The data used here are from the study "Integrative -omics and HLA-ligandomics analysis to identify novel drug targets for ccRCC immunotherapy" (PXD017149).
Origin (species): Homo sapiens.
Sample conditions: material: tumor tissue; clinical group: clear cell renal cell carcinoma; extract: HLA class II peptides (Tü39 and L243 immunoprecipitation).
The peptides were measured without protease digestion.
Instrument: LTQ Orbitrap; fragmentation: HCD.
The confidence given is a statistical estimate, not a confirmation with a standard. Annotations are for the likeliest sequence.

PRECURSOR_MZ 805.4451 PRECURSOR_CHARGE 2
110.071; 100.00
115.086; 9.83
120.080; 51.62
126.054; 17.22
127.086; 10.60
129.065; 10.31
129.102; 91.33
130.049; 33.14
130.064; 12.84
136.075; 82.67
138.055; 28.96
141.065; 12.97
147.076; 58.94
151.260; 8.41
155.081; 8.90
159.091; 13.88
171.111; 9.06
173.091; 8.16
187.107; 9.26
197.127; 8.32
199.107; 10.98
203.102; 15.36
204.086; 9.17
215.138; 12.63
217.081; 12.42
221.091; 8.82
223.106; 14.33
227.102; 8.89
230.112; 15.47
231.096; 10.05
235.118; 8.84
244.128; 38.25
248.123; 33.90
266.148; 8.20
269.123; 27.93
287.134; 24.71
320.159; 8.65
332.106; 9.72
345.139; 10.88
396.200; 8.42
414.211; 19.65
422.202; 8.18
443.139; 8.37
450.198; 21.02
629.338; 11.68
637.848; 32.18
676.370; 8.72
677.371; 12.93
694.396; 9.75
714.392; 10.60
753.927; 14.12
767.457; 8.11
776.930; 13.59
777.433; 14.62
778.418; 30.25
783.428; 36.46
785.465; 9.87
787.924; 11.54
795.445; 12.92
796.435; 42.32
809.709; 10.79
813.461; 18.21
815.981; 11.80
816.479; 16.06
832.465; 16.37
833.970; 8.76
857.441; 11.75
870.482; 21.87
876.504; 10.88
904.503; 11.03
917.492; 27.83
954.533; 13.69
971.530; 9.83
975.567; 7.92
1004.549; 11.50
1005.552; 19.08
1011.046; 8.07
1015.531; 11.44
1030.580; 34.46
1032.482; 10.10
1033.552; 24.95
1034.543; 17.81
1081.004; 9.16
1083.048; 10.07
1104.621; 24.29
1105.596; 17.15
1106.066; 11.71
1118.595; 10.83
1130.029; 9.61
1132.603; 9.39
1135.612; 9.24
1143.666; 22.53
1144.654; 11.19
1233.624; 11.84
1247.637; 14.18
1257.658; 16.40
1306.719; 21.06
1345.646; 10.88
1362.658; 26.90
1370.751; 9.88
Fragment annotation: {"y2": 223.11, "y6": 677.37, "y7": 778.42, "y13^2": 776.93, "b3": 287.13, "b4": 450.20, "b6": 676.37, "b7": 832.47, "b9": 1004.55, "b10": 1118.60, "b11^2": 637.85, "b12^2": 694.40, "y8-17": 917.49, "y9-17": 1030.58, "y10-17": 1143.67, "y11-17": 1306.72, "b2-18": 141.07, "b3-18": 269.12, "b11-17": 1257.66, "b11-17^2": 629.34, "b12-17": 1370.75, "a4": 422.20, "precursor-18^2": 796.44, "imm. F": 120.08, "imm. Y": 136.08, "y13^2 isotope": 777.43}
Match: GTQYLLRTANRLFG 99%
Bond coverage: 10 of 13; Order taken from the database: T2-Q3, F13-G14